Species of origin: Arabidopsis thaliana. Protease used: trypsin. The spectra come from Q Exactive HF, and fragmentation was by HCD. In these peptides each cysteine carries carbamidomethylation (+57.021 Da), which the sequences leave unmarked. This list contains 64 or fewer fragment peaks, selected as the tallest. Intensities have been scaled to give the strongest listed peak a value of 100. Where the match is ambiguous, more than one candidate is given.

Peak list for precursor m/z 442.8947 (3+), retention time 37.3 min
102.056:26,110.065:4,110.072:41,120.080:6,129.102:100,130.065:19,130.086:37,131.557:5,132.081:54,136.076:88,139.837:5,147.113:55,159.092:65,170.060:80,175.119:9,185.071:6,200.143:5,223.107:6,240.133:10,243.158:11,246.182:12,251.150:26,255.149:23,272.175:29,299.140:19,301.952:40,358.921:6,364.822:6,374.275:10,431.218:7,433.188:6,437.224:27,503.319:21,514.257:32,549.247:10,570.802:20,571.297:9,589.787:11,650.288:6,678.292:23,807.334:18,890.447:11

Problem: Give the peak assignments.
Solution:
147.113	y1 +K
246.182	y2 +V
374.275	y3 +K
503.319	y4 +E
890.447	y7 +EEE
514.257	y8++ +H
570.802	y9++ +L
129.102	y1-H2O
130.086	y1-NH3
243.158	y4-H2O++
272.175	a2
102.056	E immonium
110.072	H immonium
159.092	W immonium

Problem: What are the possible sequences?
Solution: WLHEEEEKVK
How sure: firm, 99%

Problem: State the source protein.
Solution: Sulfate transporter 1.2 (SULTR1;2, Q9MAX3), residues 556 to 565 (shared; other genes: 4).

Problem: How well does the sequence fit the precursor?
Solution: Calculated m/z: 442.8945; error: +0.5 ppm.

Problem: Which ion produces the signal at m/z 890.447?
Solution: The identity of the m/z 890.447 peak is y7: the last 7 residues (EEEEKVK), charge 1+.